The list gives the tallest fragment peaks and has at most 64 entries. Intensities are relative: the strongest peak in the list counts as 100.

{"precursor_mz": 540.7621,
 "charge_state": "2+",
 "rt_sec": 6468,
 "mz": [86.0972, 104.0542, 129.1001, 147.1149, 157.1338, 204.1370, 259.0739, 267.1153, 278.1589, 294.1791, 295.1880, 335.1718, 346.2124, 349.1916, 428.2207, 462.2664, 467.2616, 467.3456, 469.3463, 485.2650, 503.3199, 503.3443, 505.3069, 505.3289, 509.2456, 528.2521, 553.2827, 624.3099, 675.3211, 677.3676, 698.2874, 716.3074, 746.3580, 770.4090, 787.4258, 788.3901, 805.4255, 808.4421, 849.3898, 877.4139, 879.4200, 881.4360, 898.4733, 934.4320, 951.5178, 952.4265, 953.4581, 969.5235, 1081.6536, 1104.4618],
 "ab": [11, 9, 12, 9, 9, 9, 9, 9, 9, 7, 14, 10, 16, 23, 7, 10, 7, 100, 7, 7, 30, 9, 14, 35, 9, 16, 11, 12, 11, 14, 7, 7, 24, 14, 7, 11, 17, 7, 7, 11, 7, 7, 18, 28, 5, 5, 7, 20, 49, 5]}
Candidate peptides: {"(+57.02)-ARQDFAMGK": "30%", "ARQD(+57.02)FAMGK": "20%"}
Fragment annotation under the best match: 147.1149 (y1); 204.1370 (y2); 335.1718 (y3); 553.2827 (y5); 528.2521 (b4); 675.3211 (b5); 746.3580 (b6); 877.4139 (b7); 934.4320 (b8); 104.0542 (M immonium)

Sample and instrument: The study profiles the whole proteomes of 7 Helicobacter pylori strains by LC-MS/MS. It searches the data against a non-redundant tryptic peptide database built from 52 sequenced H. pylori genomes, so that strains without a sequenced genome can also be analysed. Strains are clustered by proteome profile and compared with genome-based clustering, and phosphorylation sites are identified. Experimental condition: organism: Helicobacter pylori. The protease here was trypsin.